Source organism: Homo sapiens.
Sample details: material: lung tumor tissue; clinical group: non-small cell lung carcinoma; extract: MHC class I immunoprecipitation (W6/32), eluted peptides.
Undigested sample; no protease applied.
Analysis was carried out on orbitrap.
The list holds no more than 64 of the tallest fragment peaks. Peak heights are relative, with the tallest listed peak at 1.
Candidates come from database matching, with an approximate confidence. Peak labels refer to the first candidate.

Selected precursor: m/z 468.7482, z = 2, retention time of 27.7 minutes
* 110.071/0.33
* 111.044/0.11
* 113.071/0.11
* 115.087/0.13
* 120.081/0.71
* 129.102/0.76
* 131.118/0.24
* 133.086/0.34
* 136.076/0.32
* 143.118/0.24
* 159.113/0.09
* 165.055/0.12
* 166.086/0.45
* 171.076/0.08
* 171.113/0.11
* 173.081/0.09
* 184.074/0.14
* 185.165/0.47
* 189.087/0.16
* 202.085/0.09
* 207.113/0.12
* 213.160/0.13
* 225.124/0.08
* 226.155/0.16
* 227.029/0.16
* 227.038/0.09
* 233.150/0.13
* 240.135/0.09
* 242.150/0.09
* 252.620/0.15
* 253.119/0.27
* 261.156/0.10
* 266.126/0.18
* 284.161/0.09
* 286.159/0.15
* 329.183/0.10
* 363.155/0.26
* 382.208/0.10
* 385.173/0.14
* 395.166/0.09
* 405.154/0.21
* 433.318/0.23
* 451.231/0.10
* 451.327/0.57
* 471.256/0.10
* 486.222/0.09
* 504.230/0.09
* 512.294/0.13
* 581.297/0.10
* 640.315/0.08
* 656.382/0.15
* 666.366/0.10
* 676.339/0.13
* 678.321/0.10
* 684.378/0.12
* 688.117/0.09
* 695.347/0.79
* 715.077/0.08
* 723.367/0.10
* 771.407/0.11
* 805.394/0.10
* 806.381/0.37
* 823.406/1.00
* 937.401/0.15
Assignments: 166.086 (y1) | 253.119 (y2) | 695.347 (y6) | 823.406 (y7) | 242.150 (b2) | 512.294 (b4) | 684.378 (b6) | 771.407 (b7) | 678.321 (y6-NH3) | 805.394 (y7-H2O) | 806.381 (y7-NH3) | 225.124 (b2-NH3) | 666.366 (b6-H2O) | 656.382 (a6) | 120.081 (F immonium)
Possible identities:
  IQNRATSF [99%]
Elemental formula: C40H65N13O13
Error: -0.7 ppm
Intensity explained: 36%
Cleavages seen: 5 of 7
Protein match: Microtubule-actin cross-linking factor 1, isoforms 1/2/3/4/5 (MACF1, Q9UPN3)
Protein positions: 3666-3673
Organism: Homo sapiens